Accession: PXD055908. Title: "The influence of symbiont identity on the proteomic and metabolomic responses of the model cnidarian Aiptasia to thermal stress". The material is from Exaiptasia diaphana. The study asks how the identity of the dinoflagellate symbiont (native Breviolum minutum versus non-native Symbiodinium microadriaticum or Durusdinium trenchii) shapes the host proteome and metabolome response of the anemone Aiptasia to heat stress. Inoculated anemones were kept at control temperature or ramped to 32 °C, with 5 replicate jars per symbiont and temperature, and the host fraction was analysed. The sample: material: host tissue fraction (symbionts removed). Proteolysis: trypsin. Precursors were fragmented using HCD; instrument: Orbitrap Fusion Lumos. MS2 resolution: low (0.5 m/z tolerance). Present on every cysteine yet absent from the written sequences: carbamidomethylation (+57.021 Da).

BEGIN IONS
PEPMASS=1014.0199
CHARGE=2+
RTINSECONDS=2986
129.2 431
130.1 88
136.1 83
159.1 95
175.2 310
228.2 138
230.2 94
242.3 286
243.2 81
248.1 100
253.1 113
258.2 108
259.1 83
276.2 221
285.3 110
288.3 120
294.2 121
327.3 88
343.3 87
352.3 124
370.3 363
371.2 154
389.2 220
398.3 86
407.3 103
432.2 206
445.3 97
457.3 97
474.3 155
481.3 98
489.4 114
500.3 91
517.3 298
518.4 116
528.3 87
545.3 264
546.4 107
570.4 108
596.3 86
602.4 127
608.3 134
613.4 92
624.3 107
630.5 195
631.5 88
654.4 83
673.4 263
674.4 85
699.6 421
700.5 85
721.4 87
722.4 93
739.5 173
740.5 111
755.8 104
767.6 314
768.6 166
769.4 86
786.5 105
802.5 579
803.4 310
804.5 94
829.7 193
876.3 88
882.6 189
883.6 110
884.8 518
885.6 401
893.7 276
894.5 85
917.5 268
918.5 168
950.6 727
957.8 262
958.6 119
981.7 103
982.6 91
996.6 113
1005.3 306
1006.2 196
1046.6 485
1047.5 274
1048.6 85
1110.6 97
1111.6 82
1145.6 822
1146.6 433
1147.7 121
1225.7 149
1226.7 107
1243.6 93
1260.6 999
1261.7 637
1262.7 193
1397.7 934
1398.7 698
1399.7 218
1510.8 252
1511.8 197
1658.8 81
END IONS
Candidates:
* LKQFLHDVEDEQAWIR, probability 0.99
Formula: C92H139N25O27; Calculated monoisotopic mass: 2026.0272 Da; Backbone bonds with an ion: 15 of 15; Protein's organism: Exaiptasia diaphana
Annotated peaks:
imm W 159.1
y1 175.2
b2 242.3
y2 288.3
b3-H2O 352.3
b3 370.3
y3-NH3 457.3
y3 474.3
a4 489.4
b4-NH3 500.3
b4 517.3
b4 isotope 518.4
y4 545.3
y4 isotope 546.4
a5 602.4
b5-NH3 613.4
b5 630.5
b5 isotope 631.5
y5 673.4
y5 isotope 674.4
y11 2+ 699.6
a6 739.5
b6 767.6
b6 isotope 768.6
y6 802.5
y6 isotope 803.4
y13 2+ 829.7
b7 882.6
b7 isotope 883.6
y14 2+ 893.7
y7 917.5
y7 isotope 918.5
y15 2+ 957.8
b8 981.7
p-H2O 2+ 1005.3
y8 1046.6
y8 isotope 1047.5
b9 1110.6
b9 isotope 1111.6
y9 1145.6
y9 isotope 1146.6
b10 1225.7
b10 isotope 1226.7
y10-NH3 1243.6
y10 1260.6
y10 isotope 1261.7
y11 1397.7
y11 isotope 1398.7
y12 1510.8
y12 isotope 1511.8